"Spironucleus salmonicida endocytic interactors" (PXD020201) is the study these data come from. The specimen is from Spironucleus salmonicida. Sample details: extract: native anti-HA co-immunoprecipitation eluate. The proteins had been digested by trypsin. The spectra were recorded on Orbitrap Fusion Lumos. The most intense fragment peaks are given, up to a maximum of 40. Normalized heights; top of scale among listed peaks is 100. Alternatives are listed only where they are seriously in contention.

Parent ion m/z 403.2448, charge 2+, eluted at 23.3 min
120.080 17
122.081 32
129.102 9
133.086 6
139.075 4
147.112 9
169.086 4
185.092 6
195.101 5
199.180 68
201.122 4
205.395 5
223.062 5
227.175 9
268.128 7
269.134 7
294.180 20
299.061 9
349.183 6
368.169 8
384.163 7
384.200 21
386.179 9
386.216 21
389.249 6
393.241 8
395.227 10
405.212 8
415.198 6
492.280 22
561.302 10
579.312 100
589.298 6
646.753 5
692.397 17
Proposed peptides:
  LISPTFK (firm, 99%)
Modified residues: none
Chemical formula: C39H64N8O10
Error: +0.6 ppm
Share of listed intensity explained: 60%
Cleavages seen: 6 of 6
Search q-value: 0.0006
Observed mass: 804.475 Da
Stretches of unproven order: none
Peak labels: y5 579.312, a2 199.180, y4 492.280, y2 294.180, y6 692.397, Imm-F 120.080, y3 395.227, y5-18 561.302, y1-18 129.102, b2 227.175, y1 147.112, int(SP) 185.092, int(IS) 201.122